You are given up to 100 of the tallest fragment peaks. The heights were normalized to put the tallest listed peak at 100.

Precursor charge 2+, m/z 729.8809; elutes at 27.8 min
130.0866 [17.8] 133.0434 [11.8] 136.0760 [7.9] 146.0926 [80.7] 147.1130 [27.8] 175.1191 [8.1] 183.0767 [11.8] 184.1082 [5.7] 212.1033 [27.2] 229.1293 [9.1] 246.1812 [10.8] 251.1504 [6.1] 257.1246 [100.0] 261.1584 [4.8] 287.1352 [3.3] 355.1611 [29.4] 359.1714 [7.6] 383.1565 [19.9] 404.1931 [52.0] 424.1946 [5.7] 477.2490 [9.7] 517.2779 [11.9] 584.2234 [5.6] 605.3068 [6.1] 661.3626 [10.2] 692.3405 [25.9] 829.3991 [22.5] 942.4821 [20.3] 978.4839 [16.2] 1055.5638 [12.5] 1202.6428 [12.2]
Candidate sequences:
- (+57.02)-AQFILHSQAC(+57.02)VK	0.75
Measured neutral mass: 1457.747 Da
Labelled peaks: 257.1246 b(2) | 404.1931 b(3) | 147.1130 y(1) | 692.3405 y(6) | 829.3991 y(7) | 942.4821 y(8) | 130.0866 y(1)-NH3 | 1055.5638 y(9) | 1202.6428 y(10) | 517.2779 b(4) | 133.0434 C(cam) immonium | 246.1812 y(2) | 477.2490 y(4) | 229.1293 a(2) | 605.3068 y(5) | 251.1504 int(LH) | 424.1946 int(HSQA) | 261.1584 int(FI) | 287.1352 int(SQA)

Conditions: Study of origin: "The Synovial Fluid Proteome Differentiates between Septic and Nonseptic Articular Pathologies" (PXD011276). Organism: Equus caballus. Sample details: material: synovial fluid; health: healthy; collection: post mortem, abattoir; extract: ProteoMiner low-abundance protein enrichment, on-bead tryptic digest. Digestion of the proteins employed trypsin. These spectra were measured on Q Exactive.